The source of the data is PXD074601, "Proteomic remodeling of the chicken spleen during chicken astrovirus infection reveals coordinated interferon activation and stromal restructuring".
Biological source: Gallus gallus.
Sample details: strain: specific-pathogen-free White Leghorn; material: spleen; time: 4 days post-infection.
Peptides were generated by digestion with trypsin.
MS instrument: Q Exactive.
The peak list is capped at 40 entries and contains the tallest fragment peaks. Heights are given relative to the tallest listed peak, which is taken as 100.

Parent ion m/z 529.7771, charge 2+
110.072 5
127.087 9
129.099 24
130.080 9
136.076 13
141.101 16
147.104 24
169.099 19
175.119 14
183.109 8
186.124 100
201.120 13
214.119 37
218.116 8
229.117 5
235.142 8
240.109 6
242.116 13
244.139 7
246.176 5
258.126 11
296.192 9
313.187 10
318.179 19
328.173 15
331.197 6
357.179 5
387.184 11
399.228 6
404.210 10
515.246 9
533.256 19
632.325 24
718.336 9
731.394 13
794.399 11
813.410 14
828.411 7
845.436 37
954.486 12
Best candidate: NVNVVEQEK [firm, 99%]
Error: -0.7 ppm | Cleavages seen: 5 of 8
Labelled peaks: 404.210 is y3, 533.256 is y4, 632.325 is y5, 731.394 is y6, 845.436 is y7, 214.119 is b2, 387.184 is y3-NH3, 515.246 is y4-H2O, 258.126 is y4-H2O 2+, 828.411 is y7-NH3, 186.124 is a2, 229.117 is int. VE, 313.187 is int. VNV, 357.179 is int. VEQ